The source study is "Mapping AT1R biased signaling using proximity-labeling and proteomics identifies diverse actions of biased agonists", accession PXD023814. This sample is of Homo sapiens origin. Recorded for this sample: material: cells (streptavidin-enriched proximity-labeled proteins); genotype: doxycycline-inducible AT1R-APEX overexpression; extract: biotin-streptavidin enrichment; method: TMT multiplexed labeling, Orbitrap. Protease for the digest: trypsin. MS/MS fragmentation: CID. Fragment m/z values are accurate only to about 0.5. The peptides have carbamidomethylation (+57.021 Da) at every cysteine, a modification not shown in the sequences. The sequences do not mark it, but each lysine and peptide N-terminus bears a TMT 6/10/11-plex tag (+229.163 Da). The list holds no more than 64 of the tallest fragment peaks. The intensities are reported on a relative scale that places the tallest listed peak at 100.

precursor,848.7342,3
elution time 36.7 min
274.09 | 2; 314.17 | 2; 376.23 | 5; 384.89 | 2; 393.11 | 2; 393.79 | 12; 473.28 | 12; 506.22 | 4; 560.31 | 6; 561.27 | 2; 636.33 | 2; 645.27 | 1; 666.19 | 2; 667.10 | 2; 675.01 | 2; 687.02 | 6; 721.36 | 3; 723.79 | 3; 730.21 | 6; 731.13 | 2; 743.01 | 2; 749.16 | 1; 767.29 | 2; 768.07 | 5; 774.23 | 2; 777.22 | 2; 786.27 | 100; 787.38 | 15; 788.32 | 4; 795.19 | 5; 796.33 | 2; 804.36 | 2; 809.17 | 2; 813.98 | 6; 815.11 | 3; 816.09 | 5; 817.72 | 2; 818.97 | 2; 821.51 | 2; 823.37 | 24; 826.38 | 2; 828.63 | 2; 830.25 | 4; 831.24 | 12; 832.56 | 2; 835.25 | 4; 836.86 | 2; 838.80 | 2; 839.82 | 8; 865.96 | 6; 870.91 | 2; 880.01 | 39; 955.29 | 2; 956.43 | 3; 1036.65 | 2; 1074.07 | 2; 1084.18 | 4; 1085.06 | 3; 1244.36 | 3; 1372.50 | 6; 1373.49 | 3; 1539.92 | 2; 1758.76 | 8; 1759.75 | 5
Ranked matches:
* YICECECQSEGIPESPK, 0.99
Modifications: only the fixed ones; Molecular formula: C101[13C]8H172N24[15N]2O37S3; Precursor error: +2.3 ppm; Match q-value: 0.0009; Species: Homo sapiens; Neutral mass: 2543.181 Da; Peptide ends: one end was not made by the enzyme
Peak assignments:
274.09 | 2 (?); 314.17 | 2 (?); 376.23 | 5 (y1); 384.89 | 2 (?); 393.11 | 2 (?); 393.79 | 12 (y5 2+); 473.28 | 12 (y2); 506.22 | 4 (b2); 560.31 | 6 (y3); 561.27 | 2 (y3 13C); 636.33 | 2 (?); 645.27 | 1 (?); 666.19 | 2 (?); 667.10 | 2 (?); 675.01 | 2 (?); 687.02 | 6 (b8 2+); 721.36 | 3 (b9-H2O 2+); 723.79 | 3 (?); 730.21 | 6 (b9 2+); 731.13 | 2 (?); 743.01 | 2 (?); 749.16 | 1 (?); 767.29 | 2 (?); 768.07 | 5 (?); 774.23 | 2 (?); 777.22 | 2 (?); 786.27 | 100 (?); 787.38 | 15 (?); 788.32 | 4 (?); 795.19 | 5 (?); 796.33 | 2 (?); 804.36 | 2 (?); 809.17 | 2 (?); 813.98 | 6 (?); 815.11 | 3 (?); 816.09 | 5 (?); 817.72 | 2 (?); 818.97 | 2 (?); 821.51 | 2 (?); 823.37 | 24 (b11 2+); 826.38 | 2 (?); 828.63 | 2 (?); 830.25 | 4 (?); 831.24 | 12 (?); 832.56 | 2 (?); 835.25 | 4 (?); 836.86 | 2 (?); 838.80 | 2 (?); 839.82 | 8 (?); 865.96 | 6 (?); 870.91 | 2 (?); 880.01 | 39 (b12 2+); 955.29 | 2 (b5); 956.43 | 3 (y7); 1036.65 | 2 (?); 1074.07 | 2 (?); 1084.18 | 4 (?); 1085.06 | 3 (?); 1244.36 | 3 (b7); 1372.50 | 6 (b8); 1373.49 | 3 (b8 13C); 1539.92 | 2 (?); 1758.76 | 8 (b12); 1759.75 | 5 (b12 13C)